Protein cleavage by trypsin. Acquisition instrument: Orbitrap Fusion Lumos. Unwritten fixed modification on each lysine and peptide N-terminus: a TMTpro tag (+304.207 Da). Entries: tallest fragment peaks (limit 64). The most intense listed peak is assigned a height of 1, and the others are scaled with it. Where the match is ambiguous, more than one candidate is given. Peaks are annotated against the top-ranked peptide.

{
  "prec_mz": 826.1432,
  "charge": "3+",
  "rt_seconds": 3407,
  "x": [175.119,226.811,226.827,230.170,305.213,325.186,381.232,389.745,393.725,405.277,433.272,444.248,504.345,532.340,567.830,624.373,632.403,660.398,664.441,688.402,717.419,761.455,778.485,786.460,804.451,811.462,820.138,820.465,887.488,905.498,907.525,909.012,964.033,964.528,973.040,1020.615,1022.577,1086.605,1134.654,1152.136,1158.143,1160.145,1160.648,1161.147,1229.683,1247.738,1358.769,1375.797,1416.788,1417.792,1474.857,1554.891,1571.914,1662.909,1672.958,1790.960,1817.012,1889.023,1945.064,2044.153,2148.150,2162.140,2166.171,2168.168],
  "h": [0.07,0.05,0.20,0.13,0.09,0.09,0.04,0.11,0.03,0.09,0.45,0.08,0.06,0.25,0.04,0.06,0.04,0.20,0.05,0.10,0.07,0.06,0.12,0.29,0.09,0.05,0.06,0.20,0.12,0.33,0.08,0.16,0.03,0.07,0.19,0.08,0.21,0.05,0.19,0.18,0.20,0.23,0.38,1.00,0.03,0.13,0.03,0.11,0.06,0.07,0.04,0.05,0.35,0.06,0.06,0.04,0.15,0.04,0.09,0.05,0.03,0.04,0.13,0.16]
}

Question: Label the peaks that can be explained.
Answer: b1 (433.272), y11 (1571.914), b6 (905.498), y11++ (786.460), b2 (532.340), y16++ (1022.577), b3 (660.398), p-NH3+++ (820.465), y15++ (973.040), y7 (1134.654), y14++ (909.012), y14 (1817.012), y8 (1247.738), b6-H2O (887.488), y4 (778.485), y4++ (389.745), y9 (1375.797), y9++ (688.402), y15 (1945.064), a1 (405.277), b5 (804.451), int PVQ (325.186), whole tag (305.213), y5 (907.525), y6 (1020.615), b4 (717.419), y1 (175.119), y15-NH3++ (964.528), p-H2O+++ (820.138), y12 (1672.958), y4-NH3 (761.455), y8++ (624.373), a2 (504.345), y16 (2044.153), y3 (664.441), y11-NH3 (1554.891), y7++ (567.830), a3 (632.403), y10 (1474.857), y4-NH3++ (381.232), y9-NH3 (1358.769), y15-H2O++ (964.033), b9 (1229.683)

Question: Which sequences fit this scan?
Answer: QVQGSTPVQLNLENGKR, 99%